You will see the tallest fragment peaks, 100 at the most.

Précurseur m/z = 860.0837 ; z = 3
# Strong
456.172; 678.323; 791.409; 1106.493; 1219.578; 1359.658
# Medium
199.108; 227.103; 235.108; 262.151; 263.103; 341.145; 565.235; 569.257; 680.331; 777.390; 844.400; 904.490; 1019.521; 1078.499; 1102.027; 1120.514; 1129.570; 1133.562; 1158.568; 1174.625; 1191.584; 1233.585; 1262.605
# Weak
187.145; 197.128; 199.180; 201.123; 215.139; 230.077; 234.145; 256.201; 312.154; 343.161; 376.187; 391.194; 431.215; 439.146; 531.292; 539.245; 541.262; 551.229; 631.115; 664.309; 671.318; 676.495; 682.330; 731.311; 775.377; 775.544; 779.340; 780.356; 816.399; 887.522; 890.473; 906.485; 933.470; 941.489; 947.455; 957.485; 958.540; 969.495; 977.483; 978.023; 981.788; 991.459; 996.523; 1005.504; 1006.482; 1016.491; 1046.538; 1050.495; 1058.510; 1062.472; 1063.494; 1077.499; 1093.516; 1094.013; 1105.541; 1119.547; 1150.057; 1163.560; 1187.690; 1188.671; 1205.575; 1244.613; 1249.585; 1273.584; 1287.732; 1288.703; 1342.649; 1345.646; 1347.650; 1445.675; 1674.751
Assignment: DFLSC[Carbamidomethyl]RPTEIPENDILLC[Propionamide]ESR
Confidence: 90%
Close rivals: none found
Mods: carbamidomethylation on C5 and propionamide on C18 | Elemental formula: C109H176N30O38S2 | Theoretical neutral mass: 2577.2203 Da | Precursor error: +3.5 ppm | Share of listed intensity explained: 68% | Backbone bonds with an ion: 14 of 20 | Observed mass: 2577.229 Da | Order taken from the database: D1-F2, C5-E9, S20-R21
Assigned peaks: b9 = 1106.493 | b10 = 1219.578 | y6 = 791.409 | y11 = 1359.658 | internal PEND = 456.172 | y5 = 678.323 | a2 = 235.108 | y7 = 904.490 | y4 = 565.235 | y9 = 1133.562 | y2 = 262.151 | a10 = 1191.584 | b2 = 263.103 | y11 2+ = 680.331 | y18 2+ = 1102.027 | internal PE = 227.103 | y10 = 1262.605 | a9 = 1078.499 | y8 = 1019.521 | internal PEN = 341.145 | internal PT = 199.108 | internal PENDI = 569.257 | y19 2+ = 1158.568 | y3 = 391.194 | y18-NH3 2+ M+1 = 1094.013 | b14 = 1674.751 | b12 = 1445.675 | internal NDI = 343.161 | y17 2+ = 1058.510 | b3 = 376.187 | internal LS = 201.123 | b13 2+ = 780.356 | y18-NH3 2+ = 1093.516 | internal ND = 230.077 | y16-H2O 2+ = 969.495

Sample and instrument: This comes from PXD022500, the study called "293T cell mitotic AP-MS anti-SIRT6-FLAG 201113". The specimen is from Homo sapiens. The study asks how SIRT6 and the anaphase-promoting complex (APC/C) regulate each other during mitosis. HEK293T cells stably expressing FLAG-tagged SIRT6 or an empty vector were arrested in mitosis with paclitaxel, and anti-FLAG immunoprecipitates were analysed by affinity purification mass spectrometry to find SIRT6 interaction partners. Sample conditions: strain: HEK293T; material: cells; treatment: paclitaxel (mitotic arrest); time: mitosis; medium: DMEM with 10% fetal bovine serum; extract: anti-FLAG immunoprecipitation, in-gel digest. The digestion used trypsin. Measured on Q Exactive HF (HCD).